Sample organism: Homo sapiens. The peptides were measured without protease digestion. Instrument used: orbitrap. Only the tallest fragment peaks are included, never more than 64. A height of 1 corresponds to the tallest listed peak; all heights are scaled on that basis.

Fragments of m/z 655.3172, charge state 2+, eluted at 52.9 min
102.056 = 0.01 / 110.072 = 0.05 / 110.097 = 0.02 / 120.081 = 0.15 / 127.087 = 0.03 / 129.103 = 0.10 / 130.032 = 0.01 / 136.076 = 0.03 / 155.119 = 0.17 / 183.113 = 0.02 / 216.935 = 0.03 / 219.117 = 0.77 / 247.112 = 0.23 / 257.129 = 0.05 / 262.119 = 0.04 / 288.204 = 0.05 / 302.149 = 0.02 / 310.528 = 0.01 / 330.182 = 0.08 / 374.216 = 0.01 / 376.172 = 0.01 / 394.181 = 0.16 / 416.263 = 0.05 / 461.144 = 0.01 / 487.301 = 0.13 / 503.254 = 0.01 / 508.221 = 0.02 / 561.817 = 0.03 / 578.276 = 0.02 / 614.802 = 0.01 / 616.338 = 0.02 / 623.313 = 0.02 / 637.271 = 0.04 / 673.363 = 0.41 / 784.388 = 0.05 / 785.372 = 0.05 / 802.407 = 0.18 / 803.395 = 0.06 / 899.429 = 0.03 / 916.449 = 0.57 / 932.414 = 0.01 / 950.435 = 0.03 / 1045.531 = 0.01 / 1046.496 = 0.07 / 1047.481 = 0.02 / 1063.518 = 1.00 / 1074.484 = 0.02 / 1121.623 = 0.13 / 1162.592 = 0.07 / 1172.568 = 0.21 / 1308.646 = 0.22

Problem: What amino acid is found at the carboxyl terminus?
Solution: L/I = leucine or isoleucine.

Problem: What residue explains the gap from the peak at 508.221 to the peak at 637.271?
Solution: The gap is 129.050, which matches glutamate (E), residue mass 129.043.

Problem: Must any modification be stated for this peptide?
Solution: Yes, oxidation on M1.

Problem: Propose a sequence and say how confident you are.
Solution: M[+15.9949]VFNEGEAQRL (prob. 0.99)

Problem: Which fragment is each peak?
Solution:
  1063.52 y9
  219.12 a2
  916.45 y8
  673.36 y6
  247.11 b2
  802.41 y7
  394.18 b3
  120.08 Imm-F
  487.30 y4
  330.18 b3-64
  1162.59 y10
  1046.50 y9-17
  288.20 y2
  416.26 y3
  637.27 b5
  262.12 internal FN
  899.43 y8-17
  616.34 y5
  183.11 b2-64
  508.22 b4
  623.31 p-64^2
  376.17 b3-18
  102.06 Imm-E

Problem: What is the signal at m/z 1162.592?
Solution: Ion: y10. m/z: 1162.592. Corresponds to the last 10 residues (VFNEGEAQRL), charge 1+.

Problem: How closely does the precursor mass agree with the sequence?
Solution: We calculate m/z 655.3139, so the error is +5.0 ppm.